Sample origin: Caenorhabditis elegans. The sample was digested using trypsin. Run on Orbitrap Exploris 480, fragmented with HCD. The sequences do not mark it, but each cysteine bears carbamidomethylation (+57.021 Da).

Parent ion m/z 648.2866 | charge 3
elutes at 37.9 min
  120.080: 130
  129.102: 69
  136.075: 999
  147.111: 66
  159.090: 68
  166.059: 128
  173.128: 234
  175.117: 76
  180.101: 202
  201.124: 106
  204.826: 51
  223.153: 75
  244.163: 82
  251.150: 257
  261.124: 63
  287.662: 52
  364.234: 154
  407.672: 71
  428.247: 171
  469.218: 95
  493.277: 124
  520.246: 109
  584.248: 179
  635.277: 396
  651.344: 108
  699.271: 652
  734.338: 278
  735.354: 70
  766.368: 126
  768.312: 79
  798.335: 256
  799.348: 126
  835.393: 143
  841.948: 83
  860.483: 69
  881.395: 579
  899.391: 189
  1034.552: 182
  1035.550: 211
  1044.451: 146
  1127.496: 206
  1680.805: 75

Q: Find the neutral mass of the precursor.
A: Take the m/z, subtract 1.00728, multiply what remains by 3, and you get 1941.838 Da.

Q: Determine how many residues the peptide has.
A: It contains 16 residues.

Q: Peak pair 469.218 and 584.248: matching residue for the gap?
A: They sit 115.030 apart, and that matches aspartate (D) (residue mass 115.027).

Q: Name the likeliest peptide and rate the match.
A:
1) IHLESADDYTVDDFM[Oxidation]R | firm

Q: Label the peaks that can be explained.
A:
120.08  imm. F
136.08  imm. Y
173.13  int TV-CO
175.12  y1
201.12  int TV
223.15  a2
251.15  b2
364.23  b3
469.22  y3
493.28  b4
520.25  y4-CH4SO
584.25  y4
635.28  y5-CH4SO
651.34  b6
699.27  y5
734.34  y6-CH4SO
766.37  b7
798.34  y6
835.39  y7-CH4SO
881.40  b8
899.39  y7
1044.45  b9
1127.50  b10-H2O

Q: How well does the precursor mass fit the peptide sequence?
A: The error is -1.8 ppm, given a calculated m/z of 648.2878.

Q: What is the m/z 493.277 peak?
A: The signal at m/z 493.277 is annotated b4: the first 4 residues (IHLE), charge 1+.

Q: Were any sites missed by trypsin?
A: Missed sites: 0.

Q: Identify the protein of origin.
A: F-box domain-containing protein (fbxc-50, O16541), residues 206 to 221.